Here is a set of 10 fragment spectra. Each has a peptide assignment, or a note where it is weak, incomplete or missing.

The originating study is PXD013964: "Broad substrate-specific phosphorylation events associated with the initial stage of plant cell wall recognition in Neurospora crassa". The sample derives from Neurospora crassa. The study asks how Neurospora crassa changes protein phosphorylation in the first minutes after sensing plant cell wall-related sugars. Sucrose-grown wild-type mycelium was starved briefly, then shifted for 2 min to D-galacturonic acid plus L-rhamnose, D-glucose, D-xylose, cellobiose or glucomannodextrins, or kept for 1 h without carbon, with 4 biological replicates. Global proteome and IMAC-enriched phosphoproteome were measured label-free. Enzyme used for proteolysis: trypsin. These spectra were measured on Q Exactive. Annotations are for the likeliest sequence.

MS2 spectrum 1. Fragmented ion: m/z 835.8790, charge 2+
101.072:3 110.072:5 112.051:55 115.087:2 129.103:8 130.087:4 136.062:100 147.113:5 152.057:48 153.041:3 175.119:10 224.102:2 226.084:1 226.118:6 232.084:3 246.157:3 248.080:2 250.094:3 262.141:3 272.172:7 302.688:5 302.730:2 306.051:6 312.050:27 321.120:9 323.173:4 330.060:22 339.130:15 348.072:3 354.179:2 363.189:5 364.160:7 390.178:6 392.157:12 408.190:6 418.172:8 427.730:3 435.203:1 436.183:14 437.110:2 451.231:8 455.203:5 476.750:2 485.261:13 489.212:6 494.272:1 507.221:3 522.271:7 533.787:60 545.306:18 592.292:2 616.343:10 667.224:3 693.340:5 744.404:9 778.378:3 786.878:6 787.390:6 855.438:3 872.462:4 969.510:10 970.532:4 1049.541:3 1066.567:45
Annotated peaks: 175.119 y1, 246.157 y2, 545.306 y5, 616.343 y6, 744.404 y7, 872.462 y8, 969.510 y9, 485.261 y9^2+, 1066.567 y10, 533.787 y10^2+, 437.110 b4, 855.438 y8-NH3, 427.730 y8-H2O^2+, 476.750 y9-NH3^2+, 1049.541 y10-NH3, 339.130 b4-H3PO4, 436.183 b5-H3PO4, 507.221 b6-H3PO4, 323.173 internal-PPQ, 354.179 internal-PQQ, 451.231 internal-PPQQ, 522.271 internal-PPQQA, 101.072 Q immonium
Proposed peptide: [Gln->pyro-Glu]-QGTS[Phospho]PAPPQQAPTTAR
P(correct): 90%
Lower-ranked matches: [Gln->pyro-Glu]-QGT[Phospho]SPAPPQQAPTTAR [10%]
PTMs: cyclisation to pyroglutamate on the N-terminus and phosphorylation on S4
Calculated monoisotopic mass: 1669.7461 Da
Share of listed intensity explained: 38%
Bond coverage: 9 of 15

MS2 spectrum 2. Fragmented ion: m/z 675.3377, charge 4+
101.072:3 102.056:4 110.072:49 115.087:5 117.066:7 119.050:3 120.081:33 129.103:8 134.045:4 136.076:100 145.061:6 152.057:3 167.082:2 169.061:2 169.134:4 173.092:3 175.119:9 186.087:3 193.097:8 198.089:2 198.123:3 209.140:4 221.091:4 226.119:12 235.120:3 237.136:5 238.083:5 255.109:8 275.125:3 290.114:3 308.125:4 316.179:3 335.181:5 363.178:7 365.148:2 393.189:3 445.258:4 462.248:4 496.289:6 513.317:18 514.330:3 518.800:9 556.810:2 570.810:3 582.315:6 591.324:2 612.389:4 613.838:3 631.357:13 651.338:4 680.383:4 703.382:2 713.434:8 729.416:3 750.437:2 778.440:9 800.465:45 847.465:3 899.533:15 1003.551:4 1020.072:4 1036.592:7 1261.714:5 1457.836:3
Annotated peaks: 175.119 y1, 513.317 y4, 612.389 y5, 713.434 y6, 800.465 y7, 899.533 y8, 1036.592 y9, 518.800 y9^2+, 1261.714 y11, 631.357 y11^2+, 1457.836 y13, 729.416 y13^2+, 1020.072 y18^2+, 680.383 y18^3+, 145.061 b2, 308.125 b3, 365.148 b4, 496.289 y4-NH3, 290.114 b3-H2O, 117.066 a2, 186.087 internal-GQ, 193.097 internal-GY-CO, 198.123 internal-PQ-CO, 209.140 internal-HV-CO, 221.091 internal-GY, 226.119 internal-PQ, 235.120 internal-HP, 237.136 internal-HV, 275.125 internal-HH, 363.178 internal-PQH, 445.258 internal-PPLH, 462.248 internal-VPQH, 582.315 internal-PPLHH, 101.072 Q immonium, 110.072 H immonium, 136.076 Y immonium
Proposed peptide: SGYGQS[Phospho]PPLHHPVPQHVSTVPQLR
P(correct): 99%
Lower-ranked matches: none close
PTMs: phosphorylation on S6
Calculated monoisotopic mass: 2697.3177 Da
Share of listed intensity explained: 74%
Bond coverage: 13 of 23

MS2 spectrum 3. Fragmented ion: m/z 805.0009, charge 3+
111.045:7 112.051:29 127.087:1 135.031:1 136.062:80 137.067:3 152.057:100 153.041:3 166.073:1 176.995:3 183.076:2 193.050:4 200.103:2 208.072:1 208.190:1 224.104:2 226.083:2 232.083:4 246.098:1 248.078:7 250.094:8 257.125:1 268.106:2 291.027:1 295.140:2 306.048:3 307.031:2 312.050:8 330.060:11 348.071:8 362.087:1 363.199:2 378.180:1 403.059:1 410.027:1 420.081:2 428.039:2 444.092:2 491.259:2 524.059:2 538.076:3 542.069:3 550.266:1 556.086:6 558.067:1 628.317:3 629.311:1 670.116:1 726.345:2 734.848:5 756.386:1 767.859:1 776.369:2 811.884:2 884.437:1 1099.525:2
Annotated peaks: 363.199 y3, 491.259 y4, 628.317 y5, 884.437 y7, 1099.525 y9, 550.266 y9^2+, 734.848 y13^2+, 200.103 b2, 257.125 b3, 776.369 y14-H3PO4^2+, 811.884 y15-H3PO4^2+, 183.076 b2-NH3
Proposed peptide: AQGPS[Phospho]ATAT[Phospho]PNSASQQQHQTSR
P(correct): 70%
Lower-ranked matches: AQGPSAT[Phospho]AT[Phospho]PNSASQQQHQTSR [20%]

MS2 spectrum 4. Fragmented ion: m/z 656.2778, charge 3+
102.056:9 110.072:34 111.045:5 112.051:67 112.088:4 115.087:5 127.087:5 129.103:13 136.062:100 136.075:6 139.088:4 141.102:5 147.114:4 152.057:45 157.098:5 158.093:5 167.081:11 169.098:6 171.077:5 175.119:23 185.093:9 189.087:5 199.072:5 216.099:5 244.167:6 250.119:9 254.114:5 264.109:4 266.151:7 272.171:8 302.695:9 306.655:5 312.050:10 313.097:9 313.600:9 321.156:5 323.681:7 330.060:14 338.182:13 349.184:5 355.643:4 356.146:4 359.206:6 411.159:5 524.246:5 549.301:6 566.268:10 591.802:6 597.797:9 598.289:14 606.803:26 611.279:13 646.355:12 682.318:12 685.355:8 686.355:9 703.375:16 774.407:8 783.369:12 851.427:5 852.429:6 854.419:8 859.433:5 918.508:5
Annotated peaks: 175.119 y1, 349.184 y3, 549.301 y5, 646.355 y6, 323.681 y6^2+, 703.375 y7, 774.407 y8, 158.093 y1-NH3, 266.151 y5-H2O^2+, 686.355 y7-NH3, 102.056 a1, 110.072 H immonium, 112.088 R-NH3 immonium
Proposed peptide: EGHNEAGTTS[Phospho]EAGPSLSSR
P(correct): 30%
Lower-ranked matches: EGHNEAGT[Phospho]TSEAGPSLSSR [30%]; EGHNEAGTT[Phospho]SEAGPSLSSR [25%]

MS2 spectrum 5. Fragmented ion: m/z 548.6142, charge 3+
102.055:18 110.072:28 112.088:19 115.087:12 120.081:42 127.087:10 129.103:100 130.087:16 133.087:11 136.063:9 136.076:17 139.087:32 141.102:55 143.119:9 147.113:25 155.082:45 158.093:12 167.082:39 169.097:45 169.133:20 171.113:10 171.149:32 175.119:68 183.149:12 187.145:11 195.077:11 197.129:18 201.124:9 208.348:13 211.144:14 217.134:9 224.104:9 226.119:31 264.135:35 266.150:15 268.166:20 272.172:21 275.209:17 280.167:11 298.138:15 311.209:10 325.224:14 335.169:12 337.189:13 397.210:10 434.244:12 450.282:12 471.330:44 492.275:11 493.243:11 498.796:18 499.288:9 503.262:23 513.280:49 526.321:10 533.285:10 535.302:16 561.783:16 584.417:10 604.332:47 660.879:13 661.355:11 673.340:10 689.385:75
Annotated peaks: 175.119 y1, 513.280 y10^2+, 169.097 b2, 226.119 b3, 158.093 y1-NH3, 604.332 y12-H3PO4^2+, 660.879 y13-H3PO4^2+, 689.385 y14-H3PO4^2+, 141.102 a2, 268.166 internal-PGL, 112.088 R-NH3 immonium
Proposed peptide: APGLLS[Phospho]PTASGPPSRR
P(correct): 90%
Lower-ranked matches: none close
PTMs: phosphorylation on S6
Calculated monoisotopic mass: 1642.8192 Da
Share of listed intensity explained: 31%
Bond coverage: 4 of 15

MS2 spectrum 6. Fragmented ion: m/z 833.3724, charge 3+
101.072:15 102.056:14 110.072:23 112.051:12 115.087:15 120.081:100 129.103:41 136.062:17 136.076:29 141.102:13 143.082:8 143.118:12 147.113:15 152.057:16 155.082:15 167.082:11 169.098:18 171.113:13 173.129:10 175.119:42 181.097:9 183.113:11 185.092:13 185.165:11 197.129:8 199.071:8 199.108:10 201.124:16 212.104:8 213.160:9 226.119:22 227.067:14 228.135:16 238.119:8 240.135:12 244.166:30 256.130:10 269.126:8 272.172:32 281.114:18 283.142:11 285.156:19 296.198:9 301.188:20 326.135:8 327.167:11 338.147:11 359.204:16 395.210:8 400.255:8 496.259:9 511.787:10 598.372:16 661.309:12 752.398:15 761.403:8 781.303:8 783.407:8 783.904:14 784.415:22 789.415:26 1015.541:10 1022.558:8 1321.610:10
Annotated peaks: 147.113 y1, 244.166 y2, 301.188 y3, 400.255 y4, 789.415 y7, 395.210 y7^2+, 228.135 b3, 285.156 b4, 129.103 y1-H2O, 102.056 E immonium, 136.076 Y immonium
Proposed peptide: GGIGIGILNDTGS[Phospho]DDEDPYEVGPK
P(correct): 55%
Lower-ranked matches: GGIGIGILNDT[Phospho]GSDDEDPYEVGPK [30%]

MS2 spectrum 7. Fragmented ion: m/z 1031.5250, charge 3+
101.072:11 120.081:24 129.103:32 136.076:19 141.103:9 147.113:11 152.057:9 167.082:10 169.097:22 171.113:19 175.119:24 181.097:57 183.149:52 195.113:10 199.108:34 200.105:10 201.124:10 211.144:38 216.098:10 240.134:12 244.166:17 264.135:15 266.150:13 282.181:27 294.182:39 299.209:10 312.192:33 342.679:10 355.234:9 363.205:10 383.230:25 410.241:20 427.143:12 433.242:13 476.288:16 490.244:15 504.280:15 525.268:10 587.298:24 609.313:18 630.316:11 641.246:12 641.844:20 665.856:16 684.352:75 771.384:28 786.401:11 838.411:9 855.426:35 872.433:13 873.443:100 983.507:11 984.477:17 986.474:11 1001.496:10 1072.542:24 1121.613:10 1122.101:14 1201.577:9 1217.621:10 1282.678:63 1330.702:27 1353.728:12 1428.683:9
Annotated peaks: 147.113 y1, 433.242 y4, 504.280 y5, 873.443 y9, 1001.496 y10, 1072.542 y11, 1282.678 y13, 641.844 y13^2+, 1353.728 y14, 630.316 b6, 786.401 b8, 1428.683 b14, 129.103 y1-H2O, 201.124 y2-NH3, 984.477 y10-NH3, 240.134 b2-H2O, 855.426 b9-H3PO4, 525.268 b11-H3PO4^2+, 1217.621 b13-H3PO4, 609.313 b13-H3PO4^2+, 1330.702 b14-H3PO4, 665.856 b14-H3PO4^2+, 266.150 internal-PPA, 282.181 internal-PAL, 294.182 internal-LPT-H2O, 312.192 internal-LPT, 363.205 internal-PPPA, 383.230 internal-ALPT, 410.241 internal-PIAQ, 476.288 internal-PPPAL, 101.072 Q immonium
Proposed peptide: KEATEAGVS[Phospho]PPPALPTLAPIAQPNSAATNAK
P(correct): 90%
Lower-ranked matches: none close
PTMs: phosphorylation on S9
Calculated monoisotopic mass: 3091.5591 Da
Share of listed intensity explained: 51%
Bond coverage: 11 of 30

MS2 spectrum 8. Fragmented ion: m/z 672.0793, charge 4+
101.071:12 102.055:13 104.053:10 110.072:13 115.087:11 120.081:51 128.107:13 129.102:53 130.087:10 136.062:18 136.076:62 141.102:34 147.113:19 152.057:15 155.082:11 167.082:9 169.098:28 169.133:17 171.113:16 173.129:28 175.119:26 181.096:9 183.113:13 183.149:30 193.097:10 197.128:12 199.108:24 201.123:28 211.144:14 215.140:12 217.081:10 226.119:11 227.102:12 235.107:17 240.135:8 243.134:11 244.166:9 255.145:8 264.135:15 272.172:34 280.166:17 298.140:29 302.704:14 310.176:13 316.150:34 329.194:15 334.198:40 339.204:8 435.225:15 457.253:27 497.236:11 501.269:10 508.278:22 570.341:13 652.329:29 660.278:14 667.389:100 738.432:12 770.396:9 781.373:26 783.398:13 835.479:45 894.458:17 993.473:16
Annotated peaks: 175.119 y1, 272.172 y2, 329.194 y3, 457.253 y4, 570.341 y5, 667.389 y6, 334.198 y6^2+, 738.432 y7, 835.479 y8, 201.123 b2, 316.150 b3, 255.145 y2-NH3, 183.113 b2-H2O, 298.140 b3-H2O, 173.129 a2, 339.204 internal-PIQ, 101.071 Q immonium, 102.055 E immonium, 120.081 F immonium
Proposed peptide: VTDFPTEDDRPSLPVT[Phospho]PAPIQGPR
P(correct): 35%
Lower-ranked matches: VTDFPTEDDRPS[Phospho]LPVTPAPIQGPR [30%]; VTDFPT[Phospho]EDDRPSLPVTPAPIQGPR [20%]

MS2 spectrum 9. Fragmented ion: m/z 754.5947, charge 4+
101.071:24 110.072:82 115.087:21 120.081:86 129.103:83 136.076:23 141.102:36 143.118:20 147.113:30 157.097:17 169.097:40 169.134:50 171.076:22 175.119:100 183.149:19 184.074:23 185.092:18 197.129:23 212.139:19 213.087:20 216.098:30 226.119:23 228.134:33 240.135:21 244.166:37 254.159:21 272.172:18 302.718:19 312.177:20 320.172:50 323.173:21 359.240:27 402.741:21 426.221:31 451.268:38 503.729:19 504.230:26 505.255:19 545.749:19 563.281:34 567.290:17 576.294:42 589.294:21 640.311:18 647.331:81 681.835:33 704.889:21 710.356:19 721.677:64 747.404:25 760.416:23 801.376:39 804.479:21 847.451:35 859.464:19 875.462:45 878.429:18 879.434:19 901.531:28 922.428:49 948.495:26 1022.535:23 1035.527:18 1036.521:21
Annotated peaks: 175.119 y1, 312.177 y2, 426.221 y3, 563.281 y4, 747.404 y6, 875.462 y8, 1022.535 y9, 681.835 y12^2+, 710.356 y13^2+, 878.429 y25^3+, 567.290 y10-NH3^2+, 171.076 b2-H3PO4, 101.071 Q immonium, 110.072 H immonium, 120.081 F immonium
Proposed peptide: TS[Phospho]NTEIPVGSLNSESGPDQFGAALHNHR
P(correct): 30%
Lower-ranked matches: TSNTEIPVGSLNS[Phospho]ESGPDQFGAALHNHR [15%]; T[Phospho]SNTEIPVGSLNSESGPDQFGAALHNHR [10%]; TSNTEIPVGS[Phospho]LNSESGPDQFGAALHNHR [10%]; something else [35%]

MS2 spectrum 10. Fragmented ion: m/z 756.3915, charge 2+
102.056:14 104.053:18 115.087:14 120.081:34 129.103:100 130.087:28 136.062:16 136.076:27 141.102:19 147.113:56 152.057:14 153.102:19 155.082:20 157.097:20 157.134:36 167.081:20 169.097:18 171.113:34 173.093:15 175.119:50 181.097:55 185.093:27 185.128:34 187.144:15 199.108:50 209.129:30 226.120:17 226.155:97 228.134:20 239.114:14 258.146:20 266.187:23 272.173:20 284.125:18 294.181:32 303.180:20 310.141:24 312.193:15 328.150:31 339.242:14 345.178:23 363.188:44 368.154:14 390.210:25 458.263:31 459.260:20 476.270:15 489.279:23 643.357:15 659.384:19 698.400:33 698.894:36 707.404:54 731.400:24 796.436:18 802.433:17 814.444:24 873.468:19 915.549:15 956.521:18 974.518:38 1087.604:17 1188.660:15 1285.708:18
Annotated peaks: 147.113 y1, 363.188 y3, 476.270 y4, 226.155 b2, 129.103 y1-H2O, 130.087 y1-NH3, 258.146 y2-H2O, 345.178 y3-H2O, 458.263 y4-H2O, 731.400 y7-H3PO4, 802.433 y8-H3PO4, 873.468 y9-H3PO4, 974.518 y10-H3PO4, 1087.604 y11-H3PO4, 1188.660 y12-H3PO4, 1285.708 y13-H3PO4, 643.357 y13-H3PO4^2+, 209.129 b2-NH3, 707.404 precursor-H3PO4^2+, 294.181 internal-PTI-H2O, 312.193 internal-PTI, 102.056 E immonium
Proposed peptide: KPTITAAS[Phospho]SVISEK
P(correct): 50%
Lower-ranked matches: KPTITAASS[Phospho]VISEK [50%]